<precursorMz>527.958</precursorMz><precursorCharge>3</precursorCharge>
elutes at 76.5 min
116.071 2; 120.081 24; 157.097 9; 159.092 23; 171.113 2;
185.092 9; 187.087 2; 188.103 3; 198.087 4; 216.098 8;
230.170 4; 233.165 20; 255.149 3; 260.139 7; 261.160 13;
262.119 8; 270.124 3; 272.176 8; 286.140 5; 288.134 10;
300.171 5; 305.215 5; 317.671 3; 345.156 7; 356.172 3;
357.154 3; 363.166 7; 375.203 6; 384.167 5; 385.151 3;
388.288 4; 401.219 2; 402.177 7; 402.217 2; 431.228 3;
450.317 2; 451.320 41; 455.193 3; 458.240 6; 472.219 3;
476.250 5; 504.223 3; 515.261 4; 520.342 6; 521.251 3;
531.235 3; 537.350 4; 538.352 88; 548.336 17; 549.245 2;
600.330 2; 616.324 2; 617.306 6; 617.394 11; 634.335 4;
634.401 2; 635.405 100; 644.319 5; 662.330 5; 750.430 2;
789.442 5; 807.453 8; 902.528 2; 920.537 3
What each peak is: y1 +K[+304.2071] = 451.320, y2 +S = 538.352, y3 +P = 635.405, y4 +D = 750.430, y5 +G = 807.453, y6 +L = 920.537, b2 +IF = 261.160, b3 +N = 375.203, b4 +T = 476.250, b5 +W = 662.330, y2-H2O = 520.342, y3-H2O = 617.394, y5-H2O = 789.442, y6-H2O = 902.528, b4-H2O = 458.240, b5-H2O = 644.319, a2 = 233.165, a5 = 634.335, PS-CO internal = 157.097, LG internal = 171.113, PS internal = 185.092, NT-CO internal = 188.103, NT-H2O internal = 198.087, NT internal = 216.098, TW-CO internal = 260.139, FN internal = 262.119, TW-H2O internal = 270.124, WL-CO internal = 272.176, LGD internal = 286.140, TW internal = 288.134, WL internal = 300.171, FNT-H2O internal = 345.156, FNT internal = 363.166, NTW-H2O internal = 384.167, TWL internal = 401.219, NTW internal = 402.177, WLGD internal = 472.219, NTWL internal = 515.261, FNTW internal = 549.245, immonium F = 120.081, immonium W = 159.092, intact tag = 305.215
Interpretation: IFNTWLGDPSK[+304.2071]
Posterior probability: 0.99
Molecular formula: C68[13C]7H113N15[15N]2O20
Bond coverage: 9 of 10
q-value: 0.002
Species: Rattus norvegicus

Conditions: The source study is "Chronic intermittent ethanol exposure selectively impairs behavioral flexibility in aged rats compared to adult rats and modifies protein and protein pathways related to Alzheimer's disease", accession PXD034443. The sample is from Rattus norvegicus. Recorded for this sample: material: hippocampus; time: young adult (8 weeks old at start); tmt mix: ethanol gavage and water gavage rats; fraction: 12. The proteins were cleaved with trypsin. The instrument in this experiment was Q Exactive HF.